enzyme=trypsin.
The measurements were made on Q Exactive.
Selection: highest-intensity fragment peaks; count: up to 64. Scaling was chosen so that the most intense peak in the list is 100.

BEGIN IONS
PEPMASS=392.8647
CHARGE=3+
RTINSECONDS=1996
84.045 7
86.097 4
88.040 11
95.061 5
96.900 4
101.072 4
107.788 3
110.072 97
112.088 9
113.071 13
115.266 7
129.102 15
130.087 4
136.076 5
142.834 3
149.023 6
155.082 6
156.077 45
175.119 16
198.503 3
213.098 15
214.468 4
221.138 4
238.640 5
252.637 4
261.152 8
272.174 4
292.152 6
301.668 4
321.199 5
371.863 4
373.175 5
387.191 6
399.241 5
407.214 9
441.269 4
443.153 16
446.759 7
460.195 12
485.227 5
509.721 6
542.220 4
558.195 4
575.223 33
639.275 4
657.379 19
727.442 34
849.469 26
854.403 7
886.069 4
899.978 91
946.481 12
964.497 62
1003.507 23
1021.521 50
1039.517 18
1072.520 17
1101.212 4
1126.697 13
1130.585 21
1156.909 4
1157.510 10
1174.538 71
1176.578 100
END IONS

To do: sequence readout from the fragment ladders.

The precursor ion at m/z 392.8647 carries charge 3+, so its neutral mass is 1175.572 Da.

y series from the C-terminal end, starting value H2O + H+ (19.018):
y1 156.077: +137.059 = H
y2 213.098: +57.021 = G
y4 443.153: +230.055 = possibly D + D
y5 542.220: +99.067 = V
y6 639.275: +97.055 = P
What is left from the last y ion to MH+: 537.30 = an unresolved gap

Series: b; read from: N-terminus; start: a proton (1.007):
b ion 441.269: +440.262 = an unresolved gap
b ion 849.469: +408.200 = an unresolved gap
b ion 964.497: +115.028 = D
b ion 1021.521: +57.024 = G
From the last b ion up to MH+ less water: 137.05 = H

The complement of y 639.275 lies 97.04 from b 441.269: P
The complement of y 443.153 lies 115.04 from b 849.469: D

So far the sequence reads [440.262 Da]PPVDDGH, with masses in place of the unread parts.

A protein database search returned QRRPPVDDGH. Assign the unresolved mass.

440.262 Da is QRR, whose residues add up to 440.261.
The whole peptide comes to 1175.580 Da, against 1175.572 measured.

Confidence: high
Peak labels:
156.077  y1+ +H
213.098  y2+ +G
443.153  y4+ +DD
542.220  y5+ +V
639.275  y6+ +P
441.269  b3+ +QRR
221.138  b3++
849.469  b7+
964.497  b8+ +D
1021.521  b9+ +G
261.152  b4-NH3++
946.481  b8-H2O+
1003.507  b9-H2O+
101.072  a1+
387.191  prec-NH3+++
84.045  Q-NH3 immonium
88.040  D immonium
110.072  H immonium
112.088  R-NH3 immonium